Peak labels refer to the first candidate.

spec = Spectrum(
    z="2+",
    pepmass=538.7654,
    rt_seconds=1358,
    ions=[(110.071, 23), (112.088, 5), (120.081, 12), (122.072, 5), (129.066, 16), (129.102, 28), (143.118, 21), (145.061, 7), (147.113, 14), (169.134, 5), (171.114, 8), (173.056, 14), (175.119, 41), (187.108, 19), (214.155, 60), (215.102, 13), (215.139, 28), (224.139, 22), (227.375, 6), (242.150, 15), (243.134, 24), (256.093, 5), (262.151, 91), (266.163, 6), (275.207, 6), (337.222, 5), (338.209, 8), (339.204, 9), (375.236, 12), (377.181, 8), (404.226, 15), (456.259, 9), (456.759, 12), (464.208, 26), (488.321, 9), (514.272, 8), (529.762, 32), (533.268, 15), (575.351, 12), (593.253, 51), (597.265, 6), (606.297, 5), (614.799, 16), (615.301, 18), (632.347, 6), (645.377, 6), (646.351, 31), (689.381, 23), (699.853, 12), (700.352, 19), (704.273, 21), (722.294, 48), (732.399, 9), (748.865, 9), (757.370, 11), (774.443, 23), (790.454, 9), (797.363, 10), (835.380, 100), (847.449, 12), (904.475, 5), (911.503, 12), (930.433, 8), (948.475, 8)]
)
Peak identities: 112.088 [imm(R-NH3)], 175.119 [y1], 214.155 [a2], 215.139 [int(LE-CO)], 224.139 [b2-H2O], 242.150 [b2], 243.134 [int(LE)], 262.151 [y2], 337.222 [b3-H2O], 338.209 [b3-NH3], 377.181 [y3], 464.208 [y4], 529.762 [precursor-H2O 2+], 593.253 [y5], 700.352 [b6], 722.294 [y6], 797.363 [b7-H2O], 835.380 [y7]
Possible sequences:
  QILEESDSR	high, 99%
PTMs: none
Elemental formula: C43H73N13O19
Protein: Proton-coupled zinc antiporter SLC30A5 (SLC30A5, Q8TAD4)
Position in protein: 409-417
Organism: Homo sapiens
Order not shown by the fragments: Q1-I2
Looks chimeric with: VDGLSDDHKIETQR, charge 3, m/z 538.27; its peaks: 215.102 [b2], 404.226 [y3], 533.268 [y4], 646.351 [y5], 774.443 [y6], 911.503 [y7]

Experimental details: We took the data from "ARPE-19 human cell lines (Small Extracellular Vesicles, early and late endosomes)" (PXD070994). Sample species: Homo sapiens. Experimental condition: strain: ARPE-19; material: late endosomes; genotype: wild type. Cleaved with trypsin. These spectra were measured on Q Exactive HF.